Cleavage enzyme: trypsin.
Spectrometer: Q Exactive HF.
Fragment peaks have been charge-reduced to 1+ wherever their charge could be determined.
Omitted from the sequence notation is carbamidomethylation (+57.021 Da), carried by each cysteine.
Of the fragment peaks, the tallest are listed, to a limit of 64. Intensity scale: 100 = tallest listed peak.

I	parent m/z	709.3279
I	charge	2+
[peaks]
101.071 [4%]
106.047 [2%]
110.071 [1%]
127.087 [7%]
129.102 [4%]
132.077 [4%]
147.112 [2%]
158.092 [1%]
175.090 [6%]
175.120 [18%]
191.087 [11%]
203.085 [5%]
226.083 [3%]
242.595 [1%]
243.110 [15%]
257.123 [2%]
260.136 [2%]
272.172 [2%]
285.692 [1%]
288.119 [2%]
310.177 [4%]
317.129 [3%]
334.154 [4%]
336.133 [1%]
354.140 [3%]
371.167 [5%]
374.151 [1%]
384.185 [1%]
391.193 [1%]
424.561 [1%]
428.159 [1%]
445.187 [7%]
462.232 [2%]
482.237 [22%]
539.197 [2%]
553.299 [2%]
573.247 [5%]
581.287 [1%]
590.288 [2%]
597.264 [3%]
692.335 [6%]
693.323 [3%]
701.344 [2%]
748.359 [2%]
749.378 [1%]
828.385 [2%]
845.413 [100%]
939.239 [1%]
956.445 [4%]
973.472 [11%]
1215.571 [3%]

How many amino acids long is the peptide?
Number of residues: 13.

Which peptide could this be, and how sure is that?
AMNQQPSAQATDR (0.99)

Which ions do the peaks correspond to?
101.071: immonium Q
158.092: y1-NH3
175.090: a2
175.120: y1
203.085: b2
243.110: int NQ
257.123: int QQ
288.119: int ATD
317.129: b3
371.167: int NQQ
374.151: int MNQ
384.185: int QPSA
391.193: y3
428.159: b4-NH3
445.187: b4
462.232: y4
573.247: b5
590.288: y5
748.359: y7
828.385: y8-NH3
845.413: y8
956.445: y9-NH3
973.472: y9
1215.571: y11

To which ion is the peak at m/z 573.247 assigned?
Ion: b5. m/z: 573.247. Corresponds to the first 5 residues (AMNQQ), charge 1+.

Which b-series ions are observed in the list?
b2, b3, b4 and b5.

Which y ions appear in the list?
y1, y3, y4, y5, y7, y8, y9 and y11.